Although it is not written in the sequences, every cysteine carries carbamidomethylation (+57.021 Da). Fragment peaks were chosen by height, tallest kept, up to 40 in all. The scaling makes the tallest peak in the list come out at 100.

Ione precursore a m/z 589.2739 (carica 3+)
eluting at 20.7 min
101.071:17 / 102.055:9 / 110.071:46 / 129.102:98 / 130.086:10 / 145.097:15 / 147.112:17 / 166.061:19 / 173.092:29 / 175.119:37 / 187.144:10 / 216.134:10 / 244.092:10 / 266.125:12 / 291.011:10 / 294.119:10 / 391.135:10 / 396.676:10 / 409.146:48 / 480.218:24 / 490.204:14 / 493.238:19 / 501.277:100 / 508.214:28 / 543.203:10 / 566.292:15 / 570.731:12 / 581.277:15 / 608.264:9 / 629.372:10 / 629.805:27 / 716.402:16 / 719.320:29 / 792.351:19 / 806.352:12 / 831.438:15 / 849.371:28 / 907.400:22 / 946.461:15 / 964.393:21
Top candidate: [Formyl]-HQDVPSQDDSKPTQR
Probability: 90%
Other possibilities: none found
Elemental formula: C71H112N24O29; Bonds covered: 11 of 14; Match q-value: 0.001; Residues whose order the peaks leave open: S6-Q7, P12-Q14
Ion assignments: 101.071 -> immonium Q, 110.071 -> immonium H, 166.061 -> b1, 175.119 -> y1, 216.134 -> internal SK, 244.092 -> internal QD, 266.125 -> a2, 294.119 -> b2, 391.135 -> b3-18, 409.146 -> b3, 480.218 -> a4, 490.204 -> b4-18, 501.277 -> y4, 508.214 -> b4, 543.203 -> internal PSQDD, 581.277 -> y10^2+, 629.372 -> y5, 629.805 -> y11^2+, 716.402 -> y6, 831.438 -> y7, 946.461 -> y8

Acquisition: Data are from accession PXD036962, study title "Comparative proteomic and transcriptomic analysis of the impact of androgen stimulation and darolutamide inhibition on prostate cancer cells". organism=Homo sapiens. Androgen-sensitive VCaP prostate cancer cells were stimulated with the synthetic androgen R1881 and treated with the AR antagonist darolutamide, and profiled by label-free proteomics at two time points. The study compares protein responses with transcript responses to androgen stimulation and AR inhibition. Conditions of this sample: strain: VCaP; material: prostate cancer cell line. The digest was prepared with trypsin. The mass spectrometer used was Q Exactive Plus, with HCD as the fragmentation method.